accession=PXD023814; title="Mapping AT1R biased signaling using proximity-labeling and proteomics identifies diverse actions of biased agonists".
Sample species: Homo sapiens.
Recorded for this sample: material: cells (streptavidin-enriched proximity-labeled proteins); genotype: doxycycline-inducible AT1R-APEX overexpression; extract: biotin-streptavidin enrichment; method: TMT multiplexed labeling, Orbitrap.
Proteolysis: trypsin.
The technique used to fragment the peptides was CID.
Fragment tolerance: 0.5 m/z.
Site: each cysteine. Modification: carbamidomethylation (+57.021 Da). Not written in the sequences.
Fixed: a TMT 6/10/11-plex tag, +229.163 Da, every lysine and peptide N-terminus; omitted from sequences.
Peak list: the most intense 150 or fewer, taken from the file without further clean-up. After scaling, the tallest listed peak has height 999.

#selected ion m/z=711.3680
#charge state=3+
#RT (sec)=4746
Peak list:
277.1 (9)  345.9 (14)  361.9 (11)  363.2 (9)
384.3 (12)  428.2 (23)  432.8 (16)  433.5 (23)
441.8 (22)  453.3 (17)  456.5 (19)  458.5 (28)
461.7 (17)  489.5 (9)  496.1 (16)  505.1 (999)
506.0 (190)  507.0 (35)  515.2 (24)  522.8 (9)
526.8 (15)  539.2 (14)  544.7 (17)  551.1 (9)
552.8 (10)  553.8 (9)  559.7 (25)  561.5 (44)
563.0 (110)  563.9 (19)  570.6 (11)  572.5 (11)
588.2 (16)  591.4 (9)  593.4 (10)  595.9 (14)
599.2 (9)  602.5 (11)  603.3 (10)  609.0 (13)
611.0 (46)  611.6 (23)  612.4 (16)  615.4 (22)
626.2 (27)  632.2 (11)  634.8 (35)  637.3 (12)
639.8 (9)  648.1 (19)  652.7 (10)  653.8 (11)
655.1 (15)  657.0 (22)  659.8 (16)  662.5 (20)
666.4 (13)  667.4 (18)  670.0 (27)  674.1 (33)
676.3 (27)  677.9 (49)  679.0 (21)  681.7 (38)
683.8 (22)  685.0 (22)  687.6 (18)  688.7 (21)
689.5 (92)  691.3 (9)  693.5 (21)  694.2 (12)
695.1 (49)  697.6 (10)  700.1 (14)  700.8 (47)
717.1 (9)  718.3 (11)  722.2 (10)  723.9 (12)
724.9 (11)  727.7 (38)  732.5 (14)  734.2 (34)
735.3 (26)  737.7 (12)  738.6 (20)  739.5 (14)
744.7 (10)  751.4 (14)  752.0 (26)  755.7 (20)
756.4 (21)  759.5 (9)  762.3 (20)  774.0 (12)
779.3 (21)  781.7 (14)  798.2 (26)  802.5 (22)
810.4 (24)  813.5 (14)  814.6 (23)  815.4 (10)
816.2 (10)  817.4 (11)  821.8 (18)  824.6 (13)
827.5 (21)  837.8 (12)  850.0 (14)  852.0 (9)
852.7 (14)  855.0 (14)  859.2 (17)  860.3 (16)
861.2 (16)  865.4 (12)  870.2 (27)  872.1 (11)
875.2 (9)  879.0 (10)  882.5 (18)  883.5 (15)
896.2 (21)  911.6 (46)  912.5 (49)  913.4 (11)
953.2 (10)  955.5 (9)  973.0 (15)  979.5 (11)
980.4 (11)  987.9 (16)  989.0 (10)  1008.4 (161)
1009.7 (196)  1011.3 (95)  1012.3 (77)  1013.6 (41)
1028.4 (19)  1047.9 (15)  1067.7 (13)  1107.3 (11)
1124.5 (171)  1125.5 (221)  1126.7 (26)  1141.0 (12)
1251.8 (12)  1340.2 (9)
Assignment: EECSFELPPGALDGLLR
Assignment confidence: firm
Mods: only the fixed ones | Theoretical neutral mass: 2131.0822 Da | Precursor mass error: -0.0 ppm | Protein: Rab11 family-interacting protein 5 (RAB11FIP5, Q9BXF6) | Position in protein: 71-87
Interpreted peaks: 911.6 (y9) | 1008.4 (y10) | 505.1 (y10(2+)) | 561.5 (y11(2+)) | 1011.3 (b6) | 1124.5 (b7) | 563.0 (b7(2+)) | 1012.3 (b6 M+1)